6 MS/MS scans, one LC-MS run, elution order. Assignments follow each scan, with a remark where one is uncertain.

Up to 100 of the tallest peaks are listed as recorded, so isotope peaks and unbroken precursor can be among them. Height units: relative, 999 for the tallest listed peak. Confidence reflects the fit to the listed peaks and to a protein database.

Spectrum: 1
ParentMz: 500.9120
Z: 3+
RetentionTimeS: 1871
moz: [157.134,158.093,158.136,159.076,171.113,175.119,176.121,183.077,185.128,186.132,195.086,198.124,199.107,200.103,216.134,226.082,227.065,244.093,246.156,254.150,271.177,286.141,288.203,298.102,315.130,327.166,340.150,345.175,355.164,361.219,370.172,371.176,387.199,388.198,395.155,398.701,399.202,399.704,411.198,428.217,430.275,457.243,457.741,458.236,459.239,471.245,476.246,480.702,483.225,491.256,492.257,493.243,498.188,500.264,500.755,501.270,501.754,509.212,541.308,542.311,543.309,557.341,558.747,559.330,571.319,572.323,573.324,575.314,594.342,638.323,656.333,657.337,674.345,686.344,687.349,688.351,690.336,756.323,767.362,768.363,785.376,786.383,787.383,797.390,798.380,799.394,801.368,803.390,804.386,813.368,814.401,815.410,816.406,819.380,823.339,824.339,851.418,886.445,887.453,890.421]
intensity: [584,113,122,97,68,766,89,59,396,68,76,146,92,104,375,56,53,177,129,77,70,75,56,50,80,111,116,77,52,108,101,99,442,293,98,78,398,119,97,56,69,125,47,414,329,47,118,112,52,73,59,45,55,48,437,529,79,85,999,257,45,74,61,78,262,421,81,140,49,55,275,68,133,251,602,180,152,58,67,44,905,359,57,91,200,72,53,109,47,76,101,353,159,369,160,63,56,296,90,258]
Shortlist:
* GTLLVGHGC[+57.0215]N[+0.9840]GSATR | 90%
Precursor mass error: -0.6 ppm
Explained intensity: 10%
Cleavages seen: 7 of 14
Order taken from the database: G1-T2, G8-N10, G11-T14
Annotated peaks: 175.119 -> y1 | 823.339 -> y8 | 158.093 -> y1-NH3 | 480.702 -> y9++ | 159.076 -> b2 | 176.121 -> y1 isotope | 509.212 -> y10++ | 254.150 -> b3-H2O | 491.256 -> y5 | 824.339 -> y8 isotope | 558.747 -> y11++

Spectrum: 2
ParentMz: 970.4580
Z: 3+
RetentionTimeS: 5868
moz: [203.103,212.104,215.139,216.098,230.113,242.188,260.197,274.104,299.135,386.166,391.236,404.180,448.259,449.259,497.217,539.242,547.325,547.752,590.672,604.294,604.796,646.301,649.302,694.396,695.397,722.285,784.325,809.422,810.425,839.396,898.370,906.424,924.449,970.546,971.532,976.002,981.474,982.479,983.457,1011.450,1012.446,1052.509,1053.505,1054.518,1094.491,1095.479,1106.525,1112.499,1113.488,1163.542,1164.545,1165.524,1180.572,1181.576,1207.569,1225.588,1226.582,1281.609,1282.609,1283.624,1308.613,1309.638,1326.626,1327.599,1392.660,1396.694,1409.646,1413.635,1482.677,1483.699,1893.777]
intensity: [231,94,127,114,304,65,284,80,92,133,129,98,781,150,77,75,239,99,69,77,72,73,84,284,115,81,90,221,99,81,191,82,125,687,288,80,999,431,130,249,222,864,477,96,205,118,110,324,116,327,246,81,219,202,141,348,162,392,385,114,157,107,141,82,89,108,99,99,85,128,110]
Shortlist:
* TTGN[+0.9840]AGGSHNLTLTSSQTQAGDDFVGMLK | 80%
* TTGNAGGSHN[+0.9840]LTLTSSQTQAGDDFVGMLK | 10%
Localization is not certain.
Annotated peaks (best match): 981.474 -> y9 | 1052.509 -> y10 | 448.259 -> y4 | 1053.505 -> y10 isotope | 982.479 -> y9 isotope | 1281.609 -> y12 | 1282.609 -> y12 isotope | 1225.588 -> b13 | 1163.542 -> y11-NH3 | 1112.499 -> b12 | 230.113 -> QT internal | 260.197 -> y2 | 694.396 -> y6 | 1011.450 -> b11 | 1164.545 -> y11-NH3 isotope | 547.325 -> y5 | 203.103 -> b2 | 1012.446 -> b11 isotope | 809.422 -> y7 | 1180.572 -> y11 | 1094.491 -> b12-H2O | 1181.576 -> y11 isotope | 898.370 -> b10 | 1226.582 -> b13 isotope | 1308.613 -> b14-H2O | 449.259 -> y4 isotope | 1326.626 -> b14 | 1207.569 -> b13-H2O | 983.457 -> a11 | 391.236 -> y3 | 215.139 -> LT internal | 924.449 -> y8 | 1095.479 -> b12-NH3 | 695.397 -> y6 isotope | 1283.624 -> y12 2nd isotope | 216.098 -> SQ internal | 547.752 -> b12-H2O++ | 810.425 -> y7 isotope | 404.180 -> TSSQ internal | 1054.518 -> y10 2nd isotope | 212.104 -> QT-H2O internal | 784.325 -> b9 | 1392.660 -> y13-NH3 | 1482.677 -> b16-H2O | 274.104 -> TGN[+0.9840] internal | 604.294 -> b13-H2O++ | 497.217 -> b11-H2O++ | 604.796 -> b13-H2O++ isotope | 242.188 -> y2-H2O

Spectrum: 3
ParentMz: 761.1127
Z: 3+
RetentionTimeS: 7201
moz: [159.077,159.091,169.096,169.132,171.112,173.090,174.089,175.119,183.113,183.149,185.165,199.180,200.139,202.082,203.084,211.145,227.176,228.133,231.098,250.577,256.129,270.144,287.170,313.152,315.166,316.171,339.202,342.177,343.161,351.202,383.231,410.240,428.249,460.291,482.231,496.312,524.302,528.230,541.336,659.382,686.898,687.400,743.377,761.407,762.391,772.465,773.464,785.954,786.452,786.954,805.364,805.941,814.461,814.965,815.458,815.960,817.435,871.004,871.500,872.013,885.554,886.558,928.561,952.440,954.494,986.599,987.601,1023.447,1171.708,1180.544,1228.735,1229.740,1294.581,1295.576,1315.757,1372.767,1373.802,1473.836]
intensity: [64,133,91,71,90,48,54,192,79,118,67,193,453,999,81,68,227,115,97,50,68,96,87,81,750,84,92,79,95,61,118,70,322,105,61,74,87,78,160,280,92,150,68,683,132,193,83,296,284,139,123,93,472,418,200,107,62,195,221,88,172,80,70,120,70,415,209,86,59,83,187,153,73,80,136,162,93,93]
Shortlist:
* SNILLIGPTGSGK[+57.0215]TLLAQTLAR | 90%
Precursor mass error: -0.1 ppm
Explained intensity: 70%
Cleavages seen: 17 of 21
Order taken from the database: S1-N2, A17-Q18, T19-A21
Annotated peaks: 202.082 -> b2 | 315.166 -> b3 | 814.461 -> y16++ | 200.139 -> NI-CO internal | 814.965 -> y16++ isotope | 986.599 -> y9 | 428.249 -> b4 | 785.954 -> y15++ | 786.452 -> y15++ isotope | 659.382 -> y6 | 227.176 -> IL internal | 871.500 -> y17++ isotope | 987.601 -> y9 isotope | 871.004 -> y17++ | 199.180 -> IL-CO internal | 772.465 -> y7 | 175.119 -> y1 | 1228.735 -> y11 | 885.554 -> y8 | 541.336 -> b5 | 1229.740 -> y11 isotope | 687.400 -> y13++ isotope | 786.954 -> y15++ 2nd isotope | 1315.757 -> y12 | 228.133 -> NI internal | 460.291 -> y4 | 343.161 -> PTGS internal | 1473.836 -> y14 | 805.941 -> y16-NH3++ | 686.898 -> y13++ | 171.112 -> IG internal | 524.302 -> b5-NH3 | 287.170 -> a3 | 316.171 -> b3 isotope | 773.464 -> y7 isotope | 313.152 -> GPTG internal | 203.084 -> b2 isotope | 886.558 -> y8 isotope | 410.240 -> b4-H2O | 256.129 -> GPT internal | 159.077 -> TG internal | 1171.708 -> y10 | 174.089 -> a2

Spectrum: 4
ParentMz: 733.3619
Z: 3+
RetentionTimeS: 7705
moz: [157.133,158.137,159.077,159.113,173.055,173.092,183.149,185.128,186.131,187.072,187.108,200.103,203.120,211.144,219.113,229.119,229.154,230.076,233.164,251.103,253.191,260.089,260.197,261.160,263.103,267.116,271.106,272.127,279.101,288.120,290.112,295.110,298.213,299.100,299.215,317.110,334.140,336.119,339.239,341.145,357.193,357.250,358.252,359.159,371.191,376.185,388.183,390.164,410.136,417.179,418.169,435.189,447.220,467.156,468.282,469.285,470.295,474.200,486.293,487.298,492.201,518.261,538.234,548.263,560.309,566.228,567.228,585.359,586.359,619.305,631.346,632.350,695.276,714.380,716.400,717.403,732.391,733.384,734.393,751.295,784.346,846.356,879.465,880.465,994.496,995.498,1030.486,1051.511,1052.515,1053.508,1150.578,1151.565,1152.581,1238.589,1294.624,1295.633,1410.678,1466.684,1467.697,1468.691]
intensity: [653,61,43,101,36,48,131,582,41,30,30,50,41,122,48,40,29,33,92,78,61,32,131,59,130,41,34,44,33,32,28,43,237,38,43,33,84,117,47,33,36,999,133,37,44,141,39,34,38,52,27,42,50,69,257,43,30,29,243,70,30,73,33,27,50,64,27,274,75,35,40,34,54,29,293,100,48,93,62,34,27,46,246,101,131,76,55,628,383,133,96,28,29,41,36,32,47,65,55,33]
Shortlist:
* AIIFDATGN[+0.9840]GSVGDYMVEPLK | 90%
Precursor mass error: +1.2 ppm
Explained intensity: 82%
Cleavages seen: 16 of 20
Order taken from the database: A1-I2, F4-D5, G8-N9, L20-K21
Annotated peaks: 357.250 -> y3 | 157.133 -> a2 | 1051.511 -> y9 | 185.128 -> b2 | 1052.515 -> y9 isotope | 716.400 -> y6 | 585.359 -> y5 | 468.282 -> y4-H2O | 879.465 -> y7 | 486.293 -> y4 | 298.213 -> b3 | 376.185 -> IFD internal | 358.252 -> y3 isotope | 183.149 -> PL-CO internal | 994.496 -> y8 | 260.197 -> y2 | 263.103 -> FD internal | 211.144 -> PL internal | 336.119 -> GDY internal | 880.465 -> y7 isotope | 159.113 -> SV-CO internal | 717.403 -> y6 isotope | 1150.578 -> y10 | 233.164 -> IF-CO internal | 334.140 -> FDA internal | 995.498 -> y8 isotope | 586.359 -> y5 isotope | 487.298 -> y4 isotope | 467.156 -> GDYM internal | 1466.684 -> y14 | 158.137 -> a2 isotope | 261.160 -> IF internal | 1467.697 -> y14 isotope | 1030.486 -> b11-H2O | 447.220 -> IFDA internal | 560.309 -> b5 | 173.092 -> AT internal | 339.239 -> y3-H2O | 272.127 -> VGD internal | 299.215 -> b3 isotope | 159.077 -> TG internal | 295.110 -> YM internal | 469.285 -> y4-H2O isotope | 435.189 -> FDAT internal | 186.131 -> b2 isotope | 267.116 -> YM-CO internal | 229.119 -> VE internal | 631.346 -> b6 | 410.136 -> DYM internal | 173.055 -> GN[+0.9840] internal | 1294.624 -> y12 | 619.305 -> y11++ | 317.110 -> GN[+0.9840]GS internal | 230.076 -> GN[+0.9840]G internal | 1468.691 -> y14 2nd isotope | 260.089 -> N[+0.9840]GS internal | 1295.633 -> y12 isotope | 288.120 -> DAT internal | 187.072 -> DA internal | 187.108 -> SV internal | 714.380 -> b7-H2O

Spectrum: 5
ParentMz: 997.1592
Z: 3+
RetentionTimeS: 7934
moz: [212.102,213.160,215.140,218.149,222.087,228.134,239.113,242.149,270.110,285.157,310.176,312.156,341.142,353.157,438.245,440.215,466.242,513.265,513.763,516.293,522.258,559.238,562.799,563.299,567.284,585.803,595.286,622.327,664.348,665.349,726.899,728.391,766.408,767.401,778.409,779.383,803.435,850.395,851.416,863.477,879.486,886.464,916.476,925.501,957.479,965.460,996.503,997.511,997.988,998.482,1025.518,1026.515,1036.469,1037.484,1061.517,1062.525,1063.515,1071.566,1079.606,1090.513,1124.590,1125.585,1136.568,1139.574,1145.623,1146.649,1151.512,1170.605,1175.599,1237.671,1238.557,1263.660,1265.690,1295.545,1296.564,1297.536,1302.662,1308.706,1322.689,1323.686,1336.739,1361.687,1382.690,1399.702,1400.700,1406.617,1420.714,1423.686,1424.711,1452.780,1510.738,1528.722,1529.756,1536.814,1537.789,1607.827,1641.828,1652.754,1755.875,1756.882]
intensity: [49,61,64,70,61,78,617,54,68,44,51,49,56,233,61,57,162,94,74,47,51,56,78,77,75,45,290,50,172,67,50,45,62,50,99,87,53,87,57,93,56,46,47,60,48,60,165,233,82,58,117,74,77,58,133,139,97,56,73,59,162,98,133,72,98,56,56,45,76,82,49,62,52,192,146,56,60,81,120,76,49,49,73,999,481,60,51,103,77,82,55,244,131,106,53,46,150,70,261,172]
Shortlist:
* APLAAGHPFYVLVDLQGSDADADAAAFER as its M+2 isotope | 90%
Explained intensity: 17%
Cleavages seen: 12 of 28
Order taken from the database: A1-F9, D14-Q16, G17-S18, A20-D21, A26-R29
Annotated peaks: 1295.545 -> y13 | 664.348 -> y6 | 1124.590 -> b11 | 1025.518 -> b10 | 1125.585 -> b11 isotope | 1063.515 -> y20++ | 513.265 -> b10++ | 850.395 -> y8 | 779.383 -> y7 | 1237.671 -> b12 | 562.799 -> b11++ | 1036.469 -> y10 | 563.299 -> b11++ isotope | 513.763 -> b10++ isotope | 1026.515 -> b10 isotope | 665.349 -> y6 isotope | 1151.512 -> y11 | 522.258 -> y4 | 1336.739 -> b13

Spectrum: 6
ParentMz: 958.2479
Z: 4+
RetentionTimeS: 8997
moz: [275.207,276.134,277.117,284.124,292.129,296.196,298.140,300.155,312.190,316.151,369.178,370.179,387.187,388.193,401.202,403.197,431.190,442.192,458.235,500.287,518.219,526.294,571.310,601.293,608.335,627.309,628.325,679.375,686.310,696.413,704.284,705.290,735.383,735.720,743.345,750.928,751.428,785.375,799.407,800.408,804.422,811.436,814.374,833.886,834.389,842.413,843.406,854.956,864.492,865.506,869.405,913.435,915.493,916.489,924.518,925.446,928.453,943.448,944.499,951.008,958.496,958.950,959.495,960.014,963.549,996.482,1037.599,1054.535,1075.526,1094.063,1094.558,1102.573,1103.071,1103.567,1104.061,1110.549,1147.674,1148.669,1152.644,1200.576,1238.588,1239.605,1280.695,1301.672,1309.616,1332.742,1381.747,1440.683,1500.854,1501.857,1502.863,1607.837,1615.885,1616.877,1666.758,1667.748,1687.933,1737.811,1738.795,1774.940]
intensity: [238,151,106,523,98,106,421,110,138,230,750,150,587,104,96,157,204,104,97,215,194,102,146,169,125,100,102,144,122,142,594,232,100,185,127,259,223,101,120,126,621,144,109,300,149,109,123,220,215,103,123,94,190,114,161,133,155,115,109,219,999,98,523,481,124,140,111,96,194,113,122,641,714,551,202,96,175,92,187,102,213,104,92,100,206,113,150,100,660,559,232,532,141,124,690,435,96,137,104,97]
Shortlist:
* DVTAIAGPASEGMLVTLPADFSADPANAALVK[+57.0215]AFADKK | 90%
Precursor mass error: +0.4 ppm
Explained intensity: 43%
Cleavages seen: 15 of 37
Order taken from the database: D1-T3, I5-A6, P8-M13, L14-L17, P18-A23, P25-A26, N27-A28, A29-L30, F34-D36
Annotated peaks: 369.178 -> b4-H2O | 1103.071 -> y21++ isotope | 1500.854 -> y14 | 1102.573 -> y21++ | 387.187 -> b4 | 1501.857 -> y14 isotope | 1103.567 -> y21++ 2nd isotope | 284.124 -> PAD internal | 298.140 -> b3-H2O | 750.928 -> y14++ | 275.207 -> y2 | 1502.863 -> y14 2nd isotope | 316.151 -> b3 | 751.428 -> y14++ isotope | 864.492 -> y7 | 431.190 -> PADF internal | 1104.061 -> y21++ 3rd isotope | 735.720 -> y21+++ isotope | 1147.674 -> y10 | 370.179 -> b4-H2O isotope | 571.310 -> b6 | 679.375 -> y6 | 1615.885 -> y15 | 312.190 -> TLP internal | 608.335 -> y5 | 1616.877 -> y15 isotope | 963.549 -> y8 | 1094.558 -> y21-NH3++ isotope | 1332.742 -> y12 | 1094.063 -> y21-NH3++ | 442.192 -> PASEG internal | 388.193 -> b4 isotope | 628.325 -> b7 | 1200.576 -> b13 | 735.383 -> y21+++ | 1148.669 -> y10 isotope

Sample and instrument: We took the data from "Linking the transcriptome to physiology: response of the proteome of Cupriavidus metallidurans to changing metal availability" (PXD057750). Origin (species): Cupriavidus metallidurans CH34. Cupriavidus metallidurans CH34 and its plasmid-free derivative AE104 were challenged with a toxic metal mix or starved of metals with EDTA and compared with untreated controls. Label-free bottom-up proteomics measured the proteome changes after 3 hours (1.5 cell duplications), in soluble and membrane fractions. Digestion protease: trypsin. Recorded with HCD fragmentation (instrument: Orbitrap Exploris 480).